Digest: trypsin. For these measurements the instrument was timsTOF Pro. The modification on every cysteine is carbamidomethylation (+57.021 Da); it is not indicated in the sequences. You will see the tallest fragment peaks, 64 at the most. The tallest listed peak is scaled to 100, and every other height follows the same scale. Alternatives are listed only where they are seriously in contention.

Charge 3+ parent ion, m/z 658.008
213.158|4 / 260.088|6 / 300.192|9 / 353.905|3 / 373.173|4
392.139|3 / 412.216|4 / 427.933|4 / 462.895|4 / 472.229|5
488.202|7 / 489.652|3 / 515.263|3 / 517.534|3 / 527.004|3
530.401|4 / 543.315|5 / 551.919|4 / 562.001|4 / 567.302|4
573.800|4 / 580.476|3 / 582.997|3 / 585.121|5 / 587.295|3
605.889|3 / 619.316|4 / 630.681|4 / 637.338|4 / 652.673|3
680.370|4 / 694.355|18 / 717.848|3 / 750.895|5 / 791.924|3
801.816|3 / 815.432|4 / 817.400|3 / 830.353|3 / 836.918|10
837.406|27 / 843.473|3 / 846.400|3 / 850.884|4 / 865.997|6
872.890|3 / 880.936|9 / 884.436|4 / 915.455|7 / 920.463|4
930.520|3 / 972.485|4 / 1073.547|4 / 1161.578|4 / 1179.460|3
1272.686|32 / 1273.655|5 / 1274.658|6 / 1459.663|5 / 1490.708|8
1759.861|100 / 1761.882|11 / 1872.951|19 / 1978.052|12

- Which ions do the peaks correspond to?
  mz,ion
543.32,y5+
680.37,y6+ +H
930.52,y8+ +HI
1272.69,y12+
694.36,y13++ +D
750.90,y14++ +I
836.92,y16++ +GD
1759.86,y17+ +S
587.30,y17+++
1872.95,y18+ +I
213.16,b2+ +VI
300.19,b3+ +S
412.22,y4-H2O+
260.09,internal SGD
373.17,internal ISGD

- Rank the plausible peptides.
  VISGDIDPTSGHIHLEPGK (prob. 0.99)